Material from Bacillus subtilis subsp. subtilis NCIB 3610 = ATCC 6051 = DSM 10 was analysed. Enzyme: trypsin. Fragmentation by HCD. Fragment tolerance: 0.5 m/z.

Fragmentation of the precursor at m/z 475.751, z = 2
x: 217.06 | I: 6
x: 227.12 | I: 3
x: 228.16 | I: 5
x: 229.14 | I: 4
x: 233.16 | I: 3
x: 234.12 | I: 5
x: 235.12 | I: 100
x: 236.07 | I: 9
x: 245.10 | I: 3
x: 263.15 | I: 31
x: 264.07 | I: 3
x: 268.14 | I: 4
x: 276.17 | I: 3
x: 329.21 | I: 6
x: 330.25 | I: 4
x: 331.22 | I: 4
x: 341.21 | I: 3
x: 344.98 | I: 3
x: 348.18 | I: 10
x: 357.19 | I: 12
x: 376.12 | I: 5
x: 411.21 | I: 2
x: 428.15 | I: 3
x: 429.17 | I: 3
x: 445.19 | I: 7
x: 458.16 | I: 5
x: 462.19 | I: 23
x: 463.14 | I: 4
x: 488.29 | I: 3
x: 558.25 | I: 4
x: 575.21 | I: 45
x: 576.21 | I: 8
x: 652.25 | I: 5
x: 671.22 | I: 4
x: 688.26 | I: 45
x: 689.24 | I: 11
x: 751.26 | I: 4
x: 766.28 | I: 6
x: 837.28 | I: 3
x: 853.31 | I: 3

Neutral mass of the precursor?
That works out to 949.487 Da: (m/z − 1.00728) × 2.

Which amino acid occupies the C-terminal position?
Lysine, symbol K.

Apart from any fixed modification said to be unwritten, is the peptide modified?
No, there is none to report.

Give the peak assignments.
y2 234.12
y4 462.19
y5 575.21
y6 688.26
b2 263.15
b3 376.12
y2-17 217.06
y4-17 445.19
y5-17 558.25
b2-18 245.10
a2 235.12
y3 or a3 348.18
y4 M+1 463.14
y5 M+1 576.21
y6 M+1 689.24

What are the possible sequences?
DFLLNNSK (prob. 0.99)

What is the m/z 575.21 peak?
The ion at m/z 575.21 is y5, corresponding to the last 5 residues (LNNSK), charge 1+.

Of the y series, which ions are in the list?
y2, y4, y5 and y6.

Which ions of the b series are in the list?
b2 and b3.